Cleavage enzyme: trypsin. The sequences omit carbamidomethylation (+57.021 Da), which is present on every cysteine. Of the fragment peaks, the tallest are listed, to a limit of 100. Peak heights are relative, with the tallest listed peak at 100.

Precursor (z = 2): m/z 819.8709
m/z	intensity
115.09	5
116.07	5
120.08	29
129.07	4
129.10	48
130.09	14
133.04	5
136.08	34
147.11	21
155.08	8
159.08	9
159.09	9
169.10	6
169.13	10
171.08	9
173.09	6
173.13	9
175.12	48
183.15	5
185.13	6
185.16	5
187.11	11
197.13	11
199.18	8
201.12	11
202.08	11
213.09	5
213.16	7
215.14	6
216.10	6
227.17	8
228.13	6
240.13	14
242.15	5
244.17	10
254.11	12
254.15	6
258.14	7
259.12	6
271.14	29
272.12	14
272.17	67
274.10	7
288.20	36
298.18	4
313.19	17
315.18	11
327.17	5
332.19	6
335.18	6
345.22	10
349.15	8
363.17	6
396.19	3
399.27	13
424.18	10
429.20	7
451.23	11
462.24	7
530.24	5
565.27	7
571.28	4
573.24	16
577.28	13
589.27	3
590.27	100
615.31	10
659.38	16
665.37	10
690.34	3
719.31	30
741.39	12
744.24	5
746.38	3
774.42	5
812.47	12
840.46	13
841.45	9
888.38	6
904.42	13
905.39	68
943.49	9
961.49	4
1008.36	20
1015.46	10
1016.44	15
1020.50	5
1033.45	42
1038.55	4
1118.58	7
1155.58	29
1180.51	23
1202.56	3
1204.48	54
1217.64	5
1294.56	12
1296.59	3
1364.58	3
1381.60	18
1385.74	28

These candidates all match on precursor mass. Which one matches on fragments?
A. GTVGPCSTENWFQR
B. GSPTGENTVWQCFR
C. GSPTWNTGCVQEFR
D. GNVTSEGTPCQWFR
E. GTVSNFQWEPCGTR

GTVSNFQWEPCGTR (E). Matches among the b and y ions: 4 for A, 2 for B, 3 for C, 3 for D and 10 for E.

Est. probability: 0.99
Peak labels: 120.08 is imm F | 133.04 is imm C(cam) | 159.08 is b2 | 159.09 is imm W | 175.12 is y1 | 240.13 is b3-H2O | 258.14 is b3 | 315.18 is y3-H2O | 327.17 is b4-H2O | 349.15 is int. SNF | 573.24 is y5-NH3 | 590.27 is y5 | 719.31 is y6 | 905.39 is y7 | 1033.45 is y8 | 1180.51 is y9 | 1294.56 is y10 | 1364.58 is y11-NH3 | 1381.60 is y11
Likely also present: GVNLPGAHVDLPAVSEKDKQDLR [z=3] - 271.14 is b3 | 288.20 is y2 | 659.38 is y5 | 1118.58 is y9 | 1217.64 is y10 | 1385.74 is y12